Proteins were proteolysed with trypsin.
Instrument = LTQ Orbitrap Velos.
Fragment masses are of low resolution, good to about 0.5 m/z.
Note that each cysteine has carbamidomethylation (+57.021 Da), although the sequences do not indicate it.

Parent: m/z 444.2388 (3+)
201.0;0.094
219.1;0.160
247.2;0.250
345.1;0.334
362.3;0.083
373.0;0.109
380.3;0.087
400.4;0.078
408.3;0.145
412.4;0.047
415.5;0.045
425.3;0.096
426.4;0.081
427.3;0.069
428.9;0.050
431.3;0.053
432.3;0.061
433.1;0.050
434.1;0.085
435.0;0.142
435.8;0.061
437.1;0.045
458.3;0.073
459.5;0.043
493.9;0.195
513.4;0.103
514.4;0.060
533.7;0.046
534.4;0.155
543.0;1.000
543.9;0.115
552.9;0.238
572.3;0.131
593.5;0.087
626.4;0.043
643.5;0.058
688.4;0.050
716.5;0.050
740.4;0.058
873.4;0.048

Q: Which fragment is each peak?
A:
m/z 345.1: y3
m/z 458.3: y4
m/z 572.3: y5
m/z 643.5: y6
m/z 543.0: y10²⁺
m/z 247.2: b2
m/z 688.4: b6
m/z 380.3: b7²⁺
m/z 873.4: b8
m/z 493.9: b9²⁺
m/z 513.4: b10-H2O²⁺
m/z 219.1: a2

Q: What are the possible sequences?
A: FVPDTQANLGIR, 99%